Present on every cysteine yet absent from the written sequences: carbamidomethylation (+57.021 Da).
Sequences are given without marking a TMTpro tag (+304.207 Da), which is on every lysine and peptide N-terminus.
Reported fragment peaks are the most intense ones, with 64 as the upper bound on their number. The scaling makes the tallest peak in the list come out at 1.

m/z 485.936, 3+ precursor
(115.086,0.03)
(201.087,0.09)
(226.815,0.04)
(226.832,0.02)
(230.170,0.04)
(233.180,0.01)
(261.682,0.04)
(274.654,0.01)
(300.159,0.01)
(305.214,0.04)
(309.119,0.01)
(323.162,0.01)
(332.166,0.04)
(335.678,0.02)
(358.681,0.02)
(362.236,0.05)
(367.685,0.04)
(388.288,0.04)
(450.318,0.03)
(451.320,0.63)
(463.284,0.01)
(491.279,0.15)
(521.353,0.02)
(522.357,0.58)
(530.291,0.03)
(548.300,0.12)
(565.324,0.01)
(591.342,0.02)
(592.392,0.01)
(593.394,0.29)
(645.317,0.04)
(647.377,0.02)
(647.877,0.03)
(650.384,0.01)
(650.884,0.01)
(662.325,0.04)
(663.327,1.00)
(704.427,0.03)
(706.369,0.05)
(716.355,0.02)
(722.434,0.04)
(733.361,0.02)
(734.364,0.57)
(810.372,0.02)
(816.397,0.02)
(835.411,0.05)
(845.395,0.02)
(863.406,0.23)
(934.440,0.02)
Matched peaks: 451.320: y1+ +K | 522.357: y2+ +A | 261.682: y2++ | 593.394: y3+ +A | 722.434: y4+ +E | 362.236: b1+ +G | 491.279: b2+ +E | 548.300: b3+ +G | 663.327: b4+ +D | 734.364: b5+ +A | 863.406: b6+ +E | 934.440: b7+ +A | 704.427: y4-H2O+ | 530.291: b3-H2O+ | 645.317: b4-H2O+ | 716.355: b5-H2O+ | 845.395: b6-H2O+ | 463.284: a2+ | 706.369: a5+ | 835.411: a6+ | 201.087: internal AE | 305.214: intact tag
Putative peptide: GEGDAEAAK (0.99)
Modified residues: only the fixed ones
Elemental formula: C49[13C]14H104N12[15N]4O22
Calculated mass: 1454.7862 Da
Explained intensity: 87%
Cleavages seen: 8 of 8
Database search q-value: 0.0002
Order not shown by the fragments: none

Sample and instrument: The proteins had been digested by trypsin. The mass spectrometer was Orbitrap Fusion Lumos.